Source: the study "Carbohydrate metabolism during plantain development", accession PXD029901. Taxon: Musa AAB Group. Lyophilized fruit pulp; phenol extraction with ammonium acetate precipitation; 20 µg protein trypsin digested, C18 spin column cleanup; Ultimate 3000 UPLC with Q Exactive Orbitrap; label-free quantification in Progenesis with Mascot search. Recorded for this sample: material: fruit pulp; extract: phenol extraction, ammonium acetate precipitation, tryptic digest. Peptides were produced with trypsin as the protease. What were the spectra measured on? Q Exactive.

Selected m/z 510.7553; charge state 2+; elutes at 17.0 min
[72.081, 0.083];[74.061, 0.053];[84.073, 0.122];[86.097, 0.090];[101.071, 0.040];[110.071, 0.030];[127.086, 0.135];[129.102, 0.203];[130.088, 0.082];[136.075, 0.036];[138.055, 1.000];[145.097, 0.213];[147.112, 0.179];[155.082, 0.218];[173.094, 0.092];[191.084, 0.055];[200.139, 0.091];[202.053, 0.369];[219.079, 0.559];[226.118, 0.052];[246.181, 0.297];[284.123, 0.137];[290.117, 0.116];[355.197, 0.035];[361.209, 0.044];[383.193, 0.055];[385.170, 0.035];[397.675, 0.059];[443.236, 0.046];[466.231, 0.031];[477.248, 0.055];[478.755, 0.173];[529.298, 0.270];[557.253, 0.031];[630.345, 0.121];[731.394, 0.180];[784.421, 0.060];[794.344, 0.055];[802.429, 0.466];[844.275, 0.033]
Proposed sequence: AM[Oxidation]ATTPADVK, probability 99%
PTMs: oxidation on M2; Chemical formula: C42H73N11O16S; Theoretical neutral mass: 1019.4957 Da; Matched intensity: 58%; Bonds covered: 7 of 9; From protein: (wild Malaysian banana) hypothetical protein (GSMUA_324010.1, A0A804KYL6); Protein positions: 43-52; Neutral mass: 1019.496 Da; Order not fixed by the main ion series: A1-M2, P6-A7
What each peak is:
72.08: immonium V
74.06: immonium T
129.10: y1-H2O
130.09: y1-NH3
147.11: y1
155.08: b2-CH4SO
191.08: a2
219.08: b2
226.12: b3-CH4SO
246.18: y2
284.12: PAD internal
290.12: b3
361.21: y3
383.19: PADV internal
385.17: TPAD internal
466.23: y9-H2O 2+
478.76: prec-CH4SO 2+
529.30: y5
630.35: y6
731.39: y7
784.42: y8-H2O
802.43: y8